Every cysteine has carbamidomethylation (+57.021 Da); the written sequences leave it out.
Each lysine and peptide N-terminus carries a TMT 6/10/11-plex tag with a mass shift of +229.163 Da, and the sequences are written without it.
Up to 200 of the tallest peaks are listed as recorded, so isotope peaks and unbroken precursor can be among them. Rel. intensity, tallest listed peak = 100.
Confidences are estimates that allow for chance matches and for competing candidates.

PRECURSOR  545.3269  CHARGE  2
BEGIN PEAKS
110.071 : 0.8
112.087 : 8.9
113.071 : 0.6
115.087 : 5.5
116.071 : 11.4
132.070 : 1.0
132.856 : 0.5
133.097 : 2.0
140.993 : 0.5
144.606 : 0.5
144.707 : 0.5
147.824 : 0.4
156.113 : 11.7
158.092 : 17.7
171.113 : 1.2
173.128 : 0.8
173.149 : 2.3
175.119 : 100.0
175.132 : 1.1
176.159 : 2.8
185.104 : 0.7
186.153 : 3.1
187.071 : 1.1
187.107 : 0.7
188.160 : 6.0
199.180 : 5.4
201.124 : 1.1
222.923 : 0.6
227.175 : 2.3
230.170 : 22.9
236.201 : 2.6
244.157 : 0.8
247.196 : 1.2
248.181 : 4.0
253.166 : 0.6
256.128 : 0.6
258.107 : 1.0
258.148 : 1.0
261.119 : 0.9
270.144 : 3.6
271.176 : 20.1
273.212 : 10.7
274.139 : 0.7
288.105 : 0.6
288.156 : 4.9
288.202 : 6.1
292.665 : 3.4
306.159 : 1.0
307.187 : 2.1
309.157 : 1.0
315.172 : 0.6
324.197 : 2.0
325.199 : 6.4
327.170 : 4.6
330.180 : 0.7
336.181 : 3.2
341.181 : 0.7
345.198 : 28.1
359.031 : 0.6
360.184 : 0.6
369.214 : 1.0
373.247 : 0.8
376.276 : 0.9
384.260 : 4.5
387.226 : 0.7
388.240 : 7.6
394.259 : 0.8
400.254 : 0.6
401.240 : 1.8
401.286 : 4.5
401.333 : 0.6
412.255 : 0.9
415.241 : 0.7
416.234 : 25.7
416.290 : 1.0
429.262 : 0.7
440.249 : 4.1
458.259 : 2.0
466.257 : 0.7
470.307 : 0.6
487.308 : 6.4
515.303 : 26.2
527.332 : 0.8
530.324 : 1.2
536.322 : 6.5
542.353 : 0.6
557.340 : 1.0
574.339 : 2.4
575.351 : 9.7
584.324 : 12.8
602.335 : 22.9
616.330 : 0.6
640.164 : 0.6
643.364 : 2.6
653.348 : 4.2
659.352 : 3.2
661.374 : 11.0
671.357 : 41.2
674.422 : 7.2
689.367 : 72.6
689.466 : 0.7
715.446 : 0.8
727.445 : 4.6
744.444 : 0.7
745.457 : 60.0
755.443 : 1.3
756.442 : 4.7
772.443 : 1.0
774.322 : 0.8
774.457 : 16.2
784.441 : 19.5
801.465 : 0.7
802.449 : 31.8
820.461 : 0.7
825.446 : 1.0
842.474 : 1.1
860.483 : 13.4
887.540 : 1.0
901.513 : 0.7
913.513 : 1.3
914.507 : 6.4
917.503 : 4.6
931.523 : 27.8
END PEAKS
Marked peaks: 175.119 y1 +R, 288.202 y2 +I, 401.286 y3 +L, 575.351 y5 +SS, 674.422 y6 +V, 745.457 y7 +A, 345.198 b1 +D, 416.234 b2 +A, 515.303 b3 +V, 602.335 b4 +S, 689.367 b5 +S, 802.449 b6 +L, 158.092 y1-NH3, 271.176 y2-NH3, 384.260 y3-NH3, 470.307 y4-H2O, 557.340 y5-H2O, 727.445 y7-H2O, 584.324 b4-H2O, 671.357 b5-H2O, 784.441 b6-H2O, 388.240 a2, 487.308 a3, 574.339 a4, 661.374 a5, 774.457 a6, 536.322 p-H2O²⁺, 171.113 internal AV, 173.128 internal SL-CO, 187.107 internal VS, 199.180 internal LI-CO, 201.124 internal SL, 227.175 internal LI, 256.128 internal VSS-H2O, 270.144 internal SSL-H2O, 274.139 internal VSS, 288.156 internal SSL, 387.226 internal VSSL, 401.240 internal SSLI, 112.087 Imm-R-NH3, 230.170 intact tag
Proposed peptide: DAVSSLIR
Match probability: 99%
Molecular formula: C44[13C]4H85N12[15N]O15
Precursor error: -0.0 ppm
Protein: 5'-AMP-activated protein kinase subunit gamma-1 (PRKAG1, P54619)
Taxon: Homo sapiens
Precursor neutral mass: 1088.639 Da

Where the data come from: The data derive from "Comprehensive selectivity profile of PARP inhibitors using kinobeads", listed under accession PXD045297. The sample is from Homo sapiens. The sample: material: lysate mix of HEK293, K-562, HepG2 cells and placenta; method: kinobeads pull-down, TMT labelled. The digestion used trypsin.